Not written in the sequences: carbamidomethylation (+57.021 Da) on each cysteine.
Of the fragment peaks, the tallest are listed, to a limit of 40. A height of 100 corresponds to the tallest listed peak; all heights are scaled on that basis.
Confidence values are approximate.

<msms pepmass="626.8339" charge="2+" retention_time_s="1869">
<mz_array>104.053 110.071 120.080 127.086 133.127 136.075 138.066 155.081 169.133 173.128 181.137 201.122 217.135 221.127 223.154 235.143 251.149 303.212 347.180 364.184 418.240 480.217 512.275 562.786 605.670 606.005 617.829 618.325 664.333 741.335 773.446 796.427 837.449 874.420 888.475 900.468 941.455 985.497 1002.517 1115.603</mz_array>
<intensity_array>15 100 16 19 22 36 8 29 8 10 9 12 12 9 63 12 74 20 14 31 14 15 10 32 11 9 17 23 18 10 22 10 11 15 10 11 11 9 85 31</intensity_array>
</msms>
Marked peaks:
  303.21 y2 +RK
  418.24 y3 +D
  773.45 y6 +LLE
  888.48 y7 +D
  1002.52 y8 +N
  1115.60 y9 +L
  251.15 b2 +HL
  480.22 b4 +ND
  985.50 y8-NH3
  347.18 b3-H2O
  223.15 a2
  617.83 precursor-H2O^2+
  618.33 precursor-NH3^2+
  110.07 immonium H
Best match: HLNDLLEDRK
P(correct): 99%
Molecular formula: C53H89N17O18
Calculated monoisotopic mass: 1251.6571 Da
Explained intensity: 56%
Cleavages seen: 6 of 9
Residues the ladder does not order: L5-E7, R9-K10

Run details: Source organism: Homo sapiens. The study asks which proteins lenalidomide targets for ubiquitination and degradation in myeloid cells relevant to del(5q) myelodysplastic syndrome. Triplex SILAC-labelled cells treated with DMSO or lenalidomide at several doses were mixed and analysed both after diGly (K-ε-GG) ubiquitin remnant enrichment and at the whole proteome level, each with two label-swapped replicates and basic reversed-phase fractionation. The sample: extract: whole proteome; method: triplex SILAC (light/medium/heavy), basic reversed-phase fractionation, Q Exactive; silac mix: light lenalidomide 1 uM, medium lenalidomide 10 uM, heavy DMSO; fraction: 21. Digest: trypsin. MS2 fragmentation method: HCD.